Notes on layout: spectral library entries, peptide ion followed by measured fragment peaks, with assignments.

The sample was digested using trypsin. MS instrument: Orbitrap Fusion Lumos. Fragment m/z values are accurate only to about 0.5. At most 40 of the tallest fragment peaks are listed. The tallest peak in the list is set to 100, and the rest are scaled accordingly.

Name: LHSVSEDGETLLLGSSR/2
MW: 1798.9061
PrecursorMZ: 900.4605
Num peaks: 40
166.1 4
223.2 5 a2
234.2 6 b2-NH3
251.2 23 b2
320.2 6 b3-H2O
338.2 10 b3
406.2 5 y4
419.3 5 b4-H2O
519.4 6 y5
632.4 4 y6
745.5 3 y7
761.5 3
768.4 3 b7
807.4 4 b8-H2O
835.2 9 y16-H2O²⁺
844.2 17 y16²⁺
846.6 8 y8
852.3 24
861.1 11
882.8 8
883.5 4
891.7 14 p-H2O²⁺
920.5 4
1032.6 27 y10
1037.5 3 b10-H2O
1055.5 3 b10
1086.7 4
1106.6 5
1147.7 17 y11
1168.7 4 b11
1177.7 5
1276.7 14 y12
1281.8 4 b12
1292.7 7
1345.8 4 y13-H2O
1363.8 54 y13
1462.8 30 y14
1520.8 3 b15-H2O
1531.8 13 y15-H2O
1549.8 100 y15
Assignment confidence: 0.99

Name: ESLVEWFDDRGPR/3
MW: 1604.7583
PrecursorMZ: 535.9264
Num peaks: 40
185.2 2
189.2 1
199.1 2 b2-H2O
217.2 2
229.2 1
243.3 3 y4²⁺
266.2 1
281.0 4
288.2 1
299.0 8
300.6 7 y5²⁺
301.3 1
312.2 5
316.0 1
329.2 1
330.2 2
358.5 2
383.2 6
411.2 4 b4-H2O
415.1 5
431.9 11 y7²⁺
485.3 5 y4
503.1 4
507.9 2
517.3 2
518.3 3
525.0 50 y8²⁺
580.4 18 y9-H2O²⁺
589.5 100 y9²⁺
600.3 2
620.8 4
639.1 54 y10²⁺
644.2 1
650.5 2
695.6 20 y11²⁺
698.4 3
730.2 1
739.1 10 y12²⁺
808.5 2
845.5 4 y7-NH3
Assignment confidence: 0.99

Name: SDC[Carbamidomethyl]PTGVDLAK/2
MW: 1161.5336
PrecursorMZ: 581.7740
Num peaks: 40
175.1 2 a2
203.1 4 b2
218.2 2 y2
220.2 4
272.2 2
276.2 3
331.3 3 y3
335.1 4 a3
355.3 2
363.2 12 b3
401.0 10 y8²⁺
446.3 6 y4
452.3 2
463.5 2
470.3 5
472.0 12 y9-H2O²⁺
481.0 27 y9²⁺
512.6 3
541.5 3
545.5 4 y5
555.4 2
563.6 2
573.6 2
602.4 13 y6
630.3 2
654.5 6
669.3 2
672.3 2
685.4 3 y7-H2O
699.4 3 b7-H2O
703.5 15 y7
713.4 3
717.4 3 b7
782.5 9 y8-H2O
800.5 100 y8
814.5 2 b8-H2O
880.4 3
905.5 3
943.5 2
960.5 11 y9
Assignment confidence: 0.99

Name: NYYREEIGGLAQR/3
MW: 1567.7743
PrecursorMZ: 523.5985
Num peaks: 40
250.2 15 a2
303.3 4 y2
371.3 4
374.3 19 y3
411.3 5
414.4 4
428.5 4 b6²⁺
432.3 10
468.4 9
487.5 7 y4
490.3 4
507.6 7
512.5 8
517.8 5
544.4 16 y5
550.3 6
557.4 4
560.4 4
564.9 8 y10²⁺
578.3 7
582.5 4
585.4 4
601.4 62 y6
637.6 7
642.1 5
646.6 100 y11²⁺
657.9 18
676.4 5
714.5 9 y7
728.1 28 y12²⁺
733.1 23
796.4 7
821.4 10
827.4 5
838.4 11 b6-NH3
855.4 34 b6
891.5 6
968.5 7 b7
994.5 4
1082.5 7 b9
Assignment confidence: 0.99